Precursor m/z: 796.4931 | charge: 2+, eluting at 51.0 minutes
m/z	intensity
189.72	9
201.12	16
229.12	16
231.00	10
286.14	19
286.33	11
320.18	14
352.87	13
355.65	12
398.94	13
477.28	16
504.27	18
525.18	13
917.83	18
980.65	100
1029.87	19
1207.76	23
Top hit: DIGVNLPILLNAIVK
Probability: 0.90
Not ruled out: none in contention
PTMs: none
Formula: C74H130N18O20
Calculated monoisotopic mass: 1590.9709 Da
Mass error: +0.5 ppm
Explained intensity: 51%
Cleavages seen: 4 of 14
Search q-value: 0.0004
Peaks accounted for: y9 at 980.65, y11 at 1207.76, b2 at 229.12, b3 at 286.14, a2 at 201.12

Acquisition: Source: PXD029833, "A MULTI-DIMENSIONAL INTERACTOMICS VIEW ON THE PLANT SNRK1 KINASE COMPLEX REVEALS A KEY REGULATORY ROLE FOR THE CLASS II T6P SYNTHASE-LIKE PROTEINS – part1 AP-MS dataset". The biological material was derived from Arabidopsis thaliana. Proteolysis: trypsin.